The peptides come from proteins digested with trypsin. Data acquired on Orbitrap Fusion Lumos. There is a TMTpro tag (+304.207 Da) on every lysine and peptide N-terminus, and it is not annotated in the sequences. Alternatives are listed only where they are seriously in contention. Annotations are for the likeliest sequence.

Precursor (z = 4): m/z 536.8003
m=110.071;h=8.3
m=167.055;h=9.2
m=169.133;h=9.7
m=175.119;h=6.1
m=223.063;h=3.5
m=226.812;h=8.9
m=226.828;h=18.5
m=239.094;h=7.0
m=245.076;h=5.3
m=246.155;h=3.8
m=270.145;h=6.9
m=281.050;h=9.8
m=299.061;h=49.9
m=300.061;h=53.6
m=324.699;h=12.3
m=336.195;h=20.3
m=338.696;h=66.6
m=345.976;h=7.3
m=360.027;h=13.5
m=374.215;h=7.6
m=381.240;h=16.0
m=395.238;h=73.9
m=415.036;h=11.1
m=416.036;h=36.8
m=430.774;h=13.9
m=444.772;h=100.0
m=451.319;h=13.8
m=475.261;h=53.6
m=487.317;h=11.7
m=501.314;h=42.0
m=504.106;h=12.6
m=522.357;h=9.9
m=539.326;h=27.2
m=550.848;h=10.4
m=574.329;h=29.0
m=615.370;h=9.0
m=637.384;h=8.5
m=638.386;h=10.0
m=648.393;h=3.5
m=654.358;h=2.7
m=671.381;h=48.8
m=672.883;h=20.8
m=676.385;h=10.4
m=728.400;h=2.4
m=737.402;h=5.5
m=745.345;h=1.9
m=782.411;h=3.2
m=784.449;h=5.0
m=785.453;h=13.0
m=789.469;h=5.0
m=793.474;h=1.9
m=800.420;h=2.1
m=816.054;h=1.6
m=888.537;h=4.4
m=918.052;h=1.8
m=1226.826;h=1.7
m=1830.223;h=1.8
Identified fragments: [(175.119, "y1 +R"), (246.155, "y2 +A"), (374.215, "y3 +Q"), (475.261, "y4 +T"), (574.329, "y5 +V"), (671.381, "y6 +P"), (336.195, "y6++"), (800.420, "y7 +E"), (539.326, "b2 +PH"), (676.385, "b3 +H"), (338.696, "b3++"), (789.469, "b4 +I"), (395.238, "b4++"), (888.537, "b5 +V"), (444.772, "b5++"), (501.314, "b6++ +I"), (550.848, "b7++ +V"), (615.370, "b8++ +E"), (672.883, "b9++ +D"), (737.402, "b10++ +E"), (654.358, "y6-NH3"), (782.411, "y7-H2O"), (728.400, "b10-H2O++"), (648.393, "a3"), (245.076, "int. ED"), (110.071, "imm H")]
Proposed peptides:
#1 PHHIVIVEDEPVTQAR: secure
Formula: C89[13C]7H155N25[15N]2O28
Bond coverage: 14 of 15